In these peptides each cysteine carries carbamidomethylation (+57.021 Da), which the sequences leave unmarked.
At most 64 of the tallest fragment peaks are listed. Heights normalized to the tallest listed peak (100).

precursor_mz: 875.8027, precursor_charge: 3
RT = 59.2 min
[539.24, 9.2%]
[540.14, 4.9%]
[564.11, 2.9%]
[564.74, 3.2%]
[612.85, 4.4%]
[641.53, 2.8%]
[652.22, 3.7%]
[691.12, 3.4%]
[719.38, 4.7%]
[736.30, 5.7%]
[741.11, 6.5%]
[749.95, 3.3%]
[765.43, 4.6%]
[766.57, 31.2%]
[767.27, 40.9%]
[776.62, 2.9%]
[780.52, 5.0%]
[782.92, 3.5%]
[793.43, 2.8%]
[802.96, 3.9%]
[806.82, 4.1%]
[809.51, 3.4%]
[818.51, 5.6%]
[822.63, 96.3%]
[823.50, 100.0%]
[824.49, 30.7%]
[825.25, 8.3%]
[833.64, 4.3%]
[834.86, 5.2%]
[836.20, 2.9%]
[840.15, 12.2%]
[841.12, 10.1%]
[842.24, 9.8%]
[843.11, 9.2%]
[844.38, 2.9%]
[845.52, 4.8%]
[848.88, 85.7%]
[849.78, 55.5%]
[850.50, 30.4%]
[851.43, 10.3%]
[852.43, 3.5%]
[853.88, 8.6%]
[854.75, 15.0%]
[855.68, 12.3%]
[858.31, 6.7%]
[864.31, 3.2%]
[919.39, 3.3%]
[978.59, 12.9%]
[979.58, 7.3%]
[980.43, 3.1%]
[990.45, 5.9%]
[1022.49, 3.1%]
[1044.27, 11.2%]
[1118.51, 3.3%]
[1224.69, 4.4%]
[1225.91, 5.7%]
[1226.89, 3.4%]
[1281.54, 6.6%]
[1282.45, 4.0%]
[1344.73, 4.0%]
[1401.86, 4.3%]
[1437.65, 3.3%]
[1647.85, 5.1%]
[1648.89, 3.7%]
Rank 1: RLPGDIQVVPIGVGPHANMQELER, probability 99%
Calculated mass: 2624.3857 Da
Intensity explained: 15%
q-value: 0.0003
Order not shown by the fragments: R1-D5, P10-I11, G12-V13, N18-R24
Labelled peaks: 978.59 [b9], 1044.27 [y19++], 539.24 [b5], 853.88 [b17++], 979.58 [b9 13C], 1281.54 [y11], 990.45 [y8], 818.51 [b16++], 1647.85 [y15], 780.52 [b7], 719.38 [y13++], 612.85 [y10++], 1224.69 [y10], 1401.86 [b14], 1282.45 [y11 13C], 1344.73 [b13], 652.22 [b6], 1648.89 [y15 13C], 919.39 [y7], 1437.65 [y13], 749.95 [b15++]

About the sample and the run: Protein cleavage by trypsin. These are CID spectra. Expect fragment mass errors of up to 0.5 m/z.